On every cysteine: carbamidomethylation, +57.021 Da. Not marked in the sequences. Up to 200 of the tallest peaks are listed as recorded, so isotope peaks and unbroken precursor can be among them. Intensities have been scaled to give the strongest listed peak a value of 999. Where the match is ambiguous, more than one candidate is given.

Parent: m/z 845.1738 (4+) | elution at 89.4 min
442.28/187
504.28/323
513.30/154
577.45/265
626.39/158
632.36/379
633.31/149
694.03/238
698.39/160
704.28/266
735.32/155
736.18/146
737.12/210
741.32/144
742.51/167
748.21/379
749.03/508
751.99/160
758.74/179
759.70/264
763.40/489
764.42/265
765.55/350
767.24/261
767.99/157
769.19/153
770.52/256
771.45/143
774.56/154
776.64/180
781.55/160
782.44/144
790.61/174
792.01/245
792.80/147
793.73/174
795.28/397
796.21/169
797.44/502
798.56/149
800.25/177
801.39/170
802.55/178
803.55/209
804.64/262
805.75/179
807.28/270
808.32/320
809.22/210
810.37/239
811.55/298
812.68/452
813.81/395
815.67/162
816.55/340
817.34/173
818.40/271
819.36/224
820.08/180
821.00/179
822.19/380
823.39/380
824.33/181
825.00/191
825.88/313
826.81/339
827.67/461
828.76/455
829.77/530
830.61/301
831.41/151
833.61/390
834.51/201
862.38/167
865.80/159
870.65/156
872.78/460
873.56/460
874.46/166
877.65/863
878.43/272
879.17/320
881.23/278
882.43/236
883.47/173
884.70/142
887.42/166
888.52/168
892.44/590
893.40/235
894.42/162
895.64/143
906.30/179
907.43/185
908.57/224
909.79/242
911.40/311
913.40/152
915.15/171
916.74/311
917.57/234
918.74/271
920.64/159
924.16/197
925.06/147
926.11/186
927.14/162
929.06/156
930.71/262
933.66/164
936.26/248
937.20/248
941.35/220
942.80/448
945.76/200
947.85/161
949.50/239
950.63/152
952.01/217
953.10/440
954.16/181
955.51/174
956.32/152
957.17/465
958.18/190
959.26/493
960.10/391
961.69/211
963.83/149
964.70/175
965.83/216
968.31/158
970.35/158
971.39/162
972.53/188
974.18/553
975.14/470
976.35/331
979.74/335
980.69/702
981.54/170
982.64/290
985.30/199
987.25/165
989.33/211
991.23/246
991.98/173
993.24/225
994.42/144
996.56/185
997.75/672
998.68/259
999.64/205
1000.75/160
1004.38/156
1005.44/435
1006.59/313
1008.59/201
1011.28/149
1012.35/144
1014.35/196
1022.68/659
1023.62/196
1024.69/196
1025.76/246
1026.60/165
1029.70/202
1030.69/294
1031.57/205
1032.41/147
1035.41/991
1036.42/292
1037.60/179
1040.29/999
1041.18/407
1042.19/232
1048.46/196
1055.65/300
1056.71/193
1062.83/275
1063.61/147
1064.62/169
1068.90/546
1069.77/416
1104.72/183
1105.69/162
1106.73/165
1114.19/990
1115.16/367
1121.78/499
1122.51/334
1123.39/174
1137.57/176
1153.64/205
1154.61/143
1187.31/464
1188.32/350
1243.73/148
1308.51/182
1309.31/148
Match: VRPDTIIQVWREEMPVEYMLEMQDITR (confident)
Formula: C148H237N39O45S3
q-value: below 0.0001
From protein: Beta-hexosaminidase subunit alpha (Hexa, P29416)
Residues: 382-408
Fragment ions: 504.28 [y4], 632.36 [y5], 763.40 [y6], 892.44 [y7], 1005.44 [y8], 1022.68 [b9], 877.65 [b14++], 926.11 [b15++], 1040.29 [b17++], 1121.78 [b18++], 1187.31 [b19++], 633.31 [y5 isotope], 764.42 [y6 isotope], 893.40 [y7 isotope], 1006.59 [y8 isotope], 1023.62 [b9 isotope]

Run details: The analysed material came from Mus musculus. Conditions of this sample: material: pulmonary artery smooth muscle cells; treatment: hypoxia. Peptides were generated by digestion with trypsin. Run on Orbitrap Fusion ETD. Fragment masses are of low resolution, good to about 0.5 m/z.